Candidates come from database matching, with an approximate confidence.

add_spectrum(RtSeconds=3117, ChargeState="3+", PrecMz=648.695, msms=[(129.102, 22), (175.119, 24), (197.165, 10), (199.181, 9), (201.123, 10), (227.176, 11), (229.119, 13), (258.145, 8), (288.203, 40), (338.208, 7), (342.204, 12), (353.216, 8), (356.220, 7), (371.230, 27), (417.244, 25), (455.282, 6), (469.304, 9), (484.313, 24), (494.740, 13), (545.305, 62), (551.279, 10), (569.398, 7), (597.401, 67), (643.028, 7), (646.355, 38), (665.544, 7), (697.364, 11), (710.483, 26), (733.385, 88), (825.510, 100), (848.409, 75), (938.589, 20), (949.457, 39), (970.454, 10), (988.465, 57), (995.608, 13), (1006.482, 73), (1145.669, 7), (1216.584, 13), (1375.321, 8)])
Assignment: KELLLLDLGTDSTQELR
Conf.: 99%
Bond coverage: 15 of 16
Protein's organism: Homo sapiens
Precursor neutral mass: 1943.063 Da
Residues whose order the peaks leave open: K1-E2
Fragment annotation: 175.12 = y1 | 288.20 = y2 | 417.24 = y3 | 545.31 = y4 | 646.36 = y5 | 733.39 = y6 | 848.41 = y7 | 949.46 = y8 | 1006.48 = y9 | 258.15 = b2 | 371.23 = b3 | 484.31 = b4 | 597.40 = b5 | 710.48 = b6 | 825.51 = b7 | 938.59 = b8 | 995.61 = b9 | 988.47 = y9-18 | 494.74 = y9-18(2+) | 551.28 = y10-18(2+) | 1216.58 = y11-18 | 353.22 = b3-18 | 643.03 = precursor-17(3+) | 199.18 = internal LL-28 | 201.12 = internal LD-28 | 227.18 = internal LL | 229.12 = internal LD | 338.21 = internal ELL-18 | 342.20 = internal LLD | 356.22 = internal ELL | 469.30 = internal ELLL

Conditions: Sampled organism(s): Homo sapiens. The digesting enzyme was trypsin. Ions fragmented via HCD.